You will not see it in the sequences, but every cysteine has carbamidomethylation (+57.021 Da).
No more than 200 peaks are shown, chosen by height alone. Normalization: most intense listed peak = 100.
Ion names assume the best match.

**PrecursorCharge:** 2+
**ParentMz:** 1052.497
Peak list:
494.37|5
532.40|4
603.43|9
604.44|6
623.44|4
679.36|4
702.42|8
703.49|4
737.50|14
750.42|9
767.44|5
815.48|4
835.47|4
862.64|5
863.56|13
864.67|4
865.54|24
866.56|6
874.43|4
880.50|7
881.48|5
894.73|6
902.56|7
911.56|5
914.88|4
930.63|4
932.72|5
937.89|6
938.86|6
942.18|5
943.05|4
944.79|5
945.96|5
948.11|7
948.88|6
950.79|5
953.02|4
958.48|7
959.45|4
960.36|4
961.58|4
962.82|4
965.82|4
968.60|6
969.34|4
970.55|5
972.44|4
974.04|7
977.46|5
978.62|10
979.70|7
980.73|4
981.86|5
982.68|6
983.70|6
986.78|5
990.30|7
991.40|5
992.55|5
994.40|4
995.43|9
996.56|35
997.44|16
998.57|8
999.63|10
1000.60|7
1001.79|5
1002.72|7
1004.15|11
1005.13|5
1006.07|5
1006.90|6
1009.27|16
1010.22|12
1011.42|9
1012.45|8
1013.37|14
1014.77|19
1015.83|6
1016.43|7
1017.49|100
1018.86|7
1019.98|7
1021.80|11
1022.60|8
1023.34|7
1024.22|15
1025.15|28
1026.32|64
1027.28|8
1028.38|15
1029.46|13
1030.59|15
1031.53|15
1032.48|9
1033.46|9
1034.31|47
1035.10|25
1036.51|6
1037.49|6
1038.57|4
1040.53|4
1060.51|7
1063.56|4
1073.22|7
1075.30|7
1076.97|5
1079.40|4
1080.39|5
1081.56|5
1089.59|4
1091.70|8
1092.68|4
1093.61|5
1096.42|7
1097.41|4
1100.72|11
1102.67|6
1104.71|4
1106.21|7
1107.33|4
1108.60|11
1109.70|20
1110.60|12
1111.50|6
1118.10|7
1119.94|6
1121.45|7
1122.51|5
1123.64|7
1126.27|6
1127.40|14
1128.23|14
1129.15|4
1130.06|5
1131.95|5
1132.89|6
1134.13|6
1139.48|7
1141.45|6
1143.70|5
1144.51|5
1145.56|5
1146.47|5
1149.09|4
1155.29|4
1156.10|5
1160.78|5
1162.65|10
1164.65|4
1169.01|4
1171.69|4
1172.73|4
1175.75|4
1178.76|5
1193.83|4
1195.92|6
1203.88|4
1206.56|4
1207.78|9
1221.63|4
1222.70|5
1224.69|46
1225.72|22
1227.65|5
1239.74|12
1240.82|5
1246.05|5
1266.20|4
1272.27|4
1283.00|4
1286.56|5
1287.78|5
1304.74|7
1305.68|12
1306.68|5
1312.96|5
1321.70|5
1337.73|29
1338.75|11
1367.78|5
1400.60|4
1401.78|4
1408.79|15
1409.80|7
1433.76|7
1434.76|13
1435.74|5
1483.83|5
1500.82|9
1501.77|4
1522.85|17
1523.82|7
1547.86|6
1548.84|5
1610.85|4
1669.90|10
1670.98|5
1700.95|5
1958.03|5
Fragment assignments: 494.37 (y4), 623.44 (y5 +E), 737.50 (y6 +N), 865.54 (y7 +Q), 996.56 (y8 +M), 1109.70 (y9 +L), 1224.69 (y10 +D), 1337.73 (y11 +L), 1408.79 (y12 +A), 1522.85 (y13 +N), 1669.90 (y14 +F), 1024.22 (y17^2 +YDV), 767.44 (b7), 880.50 (b8 +L), 995.43 (b9 +D), 1108.60 (b10 +L), 1239.74 (b11 +M), 1367.78 (b12 +Q), 1610.85 (b14 +NE), 1958.03 (b17 +SFL), 679.36 (b6-NH3), 750.42 (b7-NH3), 863.56 (b8-NH3), 1221.63 (b11-H2O), 978.62 (y8-H2O or b9-NH3), 864.67 (b8-NH3 isotope), 866.56 (y7 isotope), 997.44 (y8 isotope), 1110.60 (y9 isotope), 1225.72 (y10 isotope), 1240.82 (b11 isotope), 1338.75 (y11 isotope), 1409.80 (y12 isotope), 1523.82 (y13 isotope), 1670.98 (y14 isotope)
Proposed sequence: GYDVFNALDLMQNESFLK, 99%
Modified residues: none; Monoisotopic mass: 2102.9983 Da; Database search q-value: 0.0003; Protein's organism: Chlamydomonas reinhardtii; Order taken from the database: Y2-V4, S15-L17

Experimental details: Material from Chlamydomonas reinhardtii was analysed. Sample conditions: run type: fraction series; strain: UTEX 2337 (cell wall-less); material: whole cells; extract: nuclear extract (CelLytic PN kit); method: size exclusion fractionation (BioSep-SEC-s4000), Orbitrap Fusion; fraction: 34. Protease used: trypsin. Fragment m/z values are accurate only to about 0.5.